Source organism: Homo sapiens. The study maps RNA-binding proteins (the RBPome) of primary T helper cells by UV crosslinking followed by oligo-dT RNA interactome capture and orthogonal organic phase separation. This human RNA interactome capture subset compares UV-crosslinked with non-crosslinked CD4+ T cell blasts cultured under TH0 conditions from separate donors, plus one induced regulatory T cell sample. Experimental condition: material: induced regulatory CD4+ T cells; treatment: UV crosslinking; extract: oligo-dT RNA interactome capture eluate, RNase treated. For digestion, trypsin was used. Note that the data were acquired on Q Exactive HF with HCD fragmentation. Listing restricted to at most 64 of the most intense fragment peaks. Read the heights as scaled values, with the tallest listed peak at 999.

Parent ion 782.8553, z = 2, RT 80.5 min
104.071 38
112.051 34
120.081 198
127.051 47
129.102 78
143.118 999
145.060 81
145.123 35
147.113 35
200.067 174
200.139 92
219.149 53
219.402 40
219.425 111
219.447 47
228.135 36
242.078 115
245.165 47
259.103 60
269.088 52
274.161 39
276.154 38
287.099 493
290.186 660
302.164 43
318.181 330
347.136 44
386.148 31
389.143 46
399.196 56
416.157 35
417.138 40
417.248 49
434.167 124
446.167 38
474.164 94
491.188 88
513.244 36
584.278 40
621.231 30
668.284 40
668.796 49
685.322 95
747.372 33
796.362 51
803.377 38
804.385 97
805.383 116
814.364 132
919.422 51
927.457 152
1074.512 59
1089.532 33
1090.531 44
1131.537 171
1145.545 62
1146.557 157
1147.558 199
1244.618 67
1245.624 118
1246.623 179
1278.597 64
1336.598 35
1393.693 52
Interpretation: D[Carbamidomethyl]NFGFIETANHDK, 0.45; alternatively [Carbamidomethyl]-DNFGFIETANHDK, 0.15
Assigned peaks, taking the likeliest candidate: immonium F (120.081) | y1-H2O (129.102) | a1 (145.060) | y1 (147.113) | a2 (259.103) | b2-H2O (269.088) | b2 (287.099) | GFI internal (318.181) | y3 (399.196) | b3-H2O (416.157) | b3-NH3 (417.138) | b3 (434.167) | b4-NH3 (474.164) | b4 (491.188) | y4 (513.244) | y5 (584.278) | b5-NH3 (621.231) | y6 (685.322) | y7-H2O (796.362) | y7 (814.364) | y8 (927.457) | y9 (1074.512) | y10 (1131.537) | y11 (1278.597)